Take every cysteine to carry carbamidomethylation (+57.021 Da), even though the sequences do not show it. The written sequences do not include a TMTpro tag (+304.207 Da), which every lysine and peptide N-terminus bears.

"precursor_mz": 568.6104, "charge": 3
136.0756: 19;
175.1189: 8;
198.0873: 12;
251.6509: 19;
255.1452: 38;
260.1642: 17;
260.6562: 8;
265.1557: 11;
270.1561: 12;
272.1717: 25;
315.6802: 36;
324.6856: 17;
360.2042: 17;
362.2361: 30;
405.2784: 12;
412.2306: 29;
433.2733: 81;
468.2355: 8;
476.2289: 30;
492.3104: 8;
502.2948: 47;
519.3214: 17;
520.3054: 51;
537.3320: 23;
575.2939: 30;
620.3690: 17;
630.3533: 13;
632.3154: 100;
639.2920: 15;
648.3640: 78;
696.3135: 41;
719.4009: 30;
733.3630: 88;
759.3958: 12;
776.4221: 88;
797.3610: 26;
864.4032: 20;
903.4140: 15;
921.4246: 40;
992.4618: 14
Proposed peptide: GASQAGMTGYGM[+15.9949]PR
Certainty: 0.99
Alternative assignments: none
Modified residues: oxidation on M12
Monoisotopic mass: 1702.8092 Da
Backbone bonds with an ion: 12 of 13
Measured neutral mass: 1702.809 Da
Fragment assignments: 136.0756 is Imm-Y, 175.1189 is y1, 255.1452 is y2-NH3, 272.1717 is y2, 362.2361 is b1, 405.2784 is a2, 412.2306 is y4-CH4SO, 433.2733 is b2, 476.2289 is y4, 492.3104 is a3, 502.2948 is b3-H2O, 520.3054 is b3, 575.2939 is y5-CH4SO, 620.3690 is a4, 630.3533 is b4-H2O, 632.3154 is y6-CH4SO, 639.2920 is y5, 648.3640 is b4, 696.3135 is y6, 719.4009 is b5, 733.3630 is y7-CH4SO, 759.3958 is b6-NH3, 776.4221 is b6, 797.3610 is y7, 864.4032 is y8-CH4SO, 921.4246 is y9-CH4SO, 992.4618 is y10-CH4SO

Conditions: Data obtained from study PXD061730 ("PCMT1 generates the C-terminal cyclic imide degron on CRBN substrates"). The study's record names Homo sapiens and Mus musculus. Enzyme: trypsin. Instrument = Orbitrap Eclipse; fragmentation = HCD.